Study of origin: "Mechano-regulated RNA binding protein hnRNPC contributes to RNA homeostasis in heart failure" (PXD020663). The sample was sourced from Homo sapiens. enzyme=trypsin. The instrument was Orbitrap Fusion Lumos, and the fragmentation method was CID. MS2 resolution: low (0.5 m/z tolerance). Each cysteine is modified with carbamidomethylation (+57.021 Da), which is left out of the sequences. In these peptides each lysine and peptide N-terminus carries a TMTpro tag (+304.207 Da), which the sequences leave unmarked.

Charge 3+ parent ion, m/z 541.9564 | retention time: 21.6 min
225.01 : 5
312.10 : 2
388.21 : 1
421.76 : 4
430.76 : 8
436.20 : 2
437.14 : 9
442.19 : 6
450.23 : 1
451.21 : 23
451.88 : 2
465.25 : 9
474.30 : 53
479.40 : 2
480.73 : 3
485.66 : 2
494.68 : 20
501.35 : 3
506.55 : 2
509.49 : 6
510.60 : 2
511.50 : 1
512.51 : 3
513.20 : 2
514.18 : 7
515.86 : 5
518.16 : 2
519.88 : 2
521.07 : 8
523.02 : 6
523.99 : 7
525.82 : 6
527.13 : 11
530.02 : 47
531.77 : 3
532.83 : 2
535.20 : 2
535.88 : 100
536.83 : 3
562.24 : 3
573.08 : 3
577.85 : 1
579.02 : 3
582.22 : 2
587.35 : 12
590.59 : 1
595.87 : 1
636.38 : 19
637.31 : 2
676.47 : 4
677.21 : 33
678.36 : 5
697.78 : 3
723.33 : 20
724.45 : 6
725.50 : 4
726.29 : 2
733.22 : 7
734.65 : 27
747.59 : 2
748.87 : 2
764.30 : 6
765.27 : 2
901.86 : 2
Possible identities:
  QEDSHSGQK (0.99)
Mods: only the fixed ones; Share of listed intensity explained: 60%; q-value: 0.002; From protein: Xin actin-binding repeat-containing protein 1 (XIRP1, Q702N8); Observed mass: 1622.847 Da; Order not shown by the fragments: Q1-E2, G7-Q8
Assigned peaks:
y1+ 451.21
y3+ 636.38
y4+ 723.33
y5++ 430.76
y6++ 474.30
y7++ 531.77
b3+ 677.21
b4+ 764.30
b6++ 494.68
y6-H2O++ 465.25
b6-H2O++ 485.66
b7-H2O++ 514.18
b8++ or y8-H2O++ 587.35
precursor-H2O+++ 535.88
y3+ iso1 637.31
b3+ iso1 678.36
y4+ iso1 724.45
b4+ iso1 765.27